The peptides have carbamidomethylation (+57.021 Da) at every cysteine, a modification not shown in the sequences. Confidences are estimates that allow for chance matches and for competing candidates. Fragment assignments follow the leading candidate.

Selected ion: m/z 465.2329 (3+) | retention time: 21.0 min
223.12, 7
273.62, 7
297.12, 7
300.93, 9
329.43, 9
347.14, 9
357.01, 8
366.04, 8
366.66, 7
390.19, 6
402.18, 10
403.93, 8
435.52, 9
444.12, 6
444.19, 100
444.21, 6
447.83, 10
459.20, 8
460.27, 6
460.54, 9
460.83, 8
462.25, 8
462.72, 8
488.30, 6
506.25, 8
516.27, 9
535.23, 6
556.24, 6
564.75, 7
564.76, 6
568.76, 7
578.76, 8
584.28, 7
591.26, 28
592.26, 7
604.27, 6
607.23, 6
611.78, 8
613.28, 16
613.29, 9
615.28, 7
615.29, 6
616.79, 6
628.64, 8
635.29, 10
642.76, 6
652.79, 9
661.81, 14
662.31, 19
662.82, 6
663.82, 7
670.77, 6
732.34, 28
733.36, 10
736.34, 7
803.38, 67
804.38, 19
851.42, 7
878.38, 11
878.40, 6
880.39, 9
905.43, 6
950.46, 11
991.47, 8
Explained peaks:
mz,ion
347.14,y3+
402.18,b8++
444.19,y4+
516.27,b5+
564.75,y10++
591.26,y5+
592.26,y5+ 13C
613.28,y11++
652.79,y12-H2O++
662.31,y12++
803.38,b8+
804.38,b8+ 13C
878.38,y8+
950.46,b9+
991.47,y9+
Likeliest peptide: APPHLTGEFPGDR
Estimated probability: 0.99
Lower-ranked matches: none
Modifications: none
Elemental formula: C62H92N18O19
Theoretical neutral mass: 1392.6786 Da
Mass error: -1.2 ppm
Matched intensity: 46%
Cleavages seen: 8 of 12
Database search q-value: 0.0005
Order taken from the database: T6-E8, G11-R13

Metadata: The analysed material came from Euglena gracilis. Conditions of this sample: strain: NIES-48; material: cells; treatment: anaerobic (sealed, dark, no shaking, 2 days); medium: nitrogen-free modified Cramer-Myers medium pH 3.5; extract: K-epsilon-GG ubiquitin remnant peptide enrichment; method: timsTOF HT, 60 min gradient, DDA. The peptides come from proteins digested with trypsin. Expect fragment mass errors of up to 0.5 m/z.